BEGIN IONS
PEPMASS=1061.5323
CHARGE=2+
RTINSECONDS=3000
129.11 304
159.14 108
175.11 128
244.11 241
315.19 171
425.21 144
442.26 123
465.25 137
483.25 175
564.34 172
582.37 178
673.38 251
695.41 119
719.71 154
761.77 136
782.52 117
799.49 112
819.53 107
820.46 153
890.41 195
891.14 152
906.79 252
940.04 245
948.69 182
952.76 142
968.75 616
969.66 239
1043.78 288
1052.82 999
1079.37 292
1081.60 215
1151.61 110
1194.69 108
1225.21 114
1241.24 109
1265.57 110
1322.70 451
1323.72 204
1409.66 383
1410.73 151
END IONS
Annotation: 673.38 (y6); 1151.61 (y10); 1265.57 (y11 +N); 1322.70 (y12 +G); 1409.66 (y13 +S); 761.77 (y14^2 +L); 890.41 (y17^2 +GTV); 940.04 (y18^2 +V); 968.75 (y19^2 +G); 244.11 (b3 +SVG); 129.11 (y1-H2O); 483.25 (b6-H2O); 582.37 (b7-H2O); 695.41 (b8-H2O); 782.52 (b9-H2O); 159.14 (a2); 315.19 (a4); 1052.82 (prec-H2O^2); 1323.72 (y12+i); 1410.73 (y13+i)
Proposed peptides:
1. SVGVGTVLSGNSEFDRPCAVK (high)
Molecular formula: C90H148N26O31S; Calculated mass: 2121.0525 Da; Precursor error: -1.1 ppm; Explained intensity: 61%; Observed mass: 2121.050 Da; Residues whose order the peaks leave open: S1-V2, G5-V7, S12-D15, R16-K21

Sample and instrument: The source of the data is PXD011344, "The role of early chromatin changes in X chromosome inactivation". Taxonomy: Mus musculus. Enzyme used for proteolysis: trypsin. Recorded with HCD fragmentation (instrument: Orbitrap Fusion). Fragment m/z values are accurate only to about 0.5.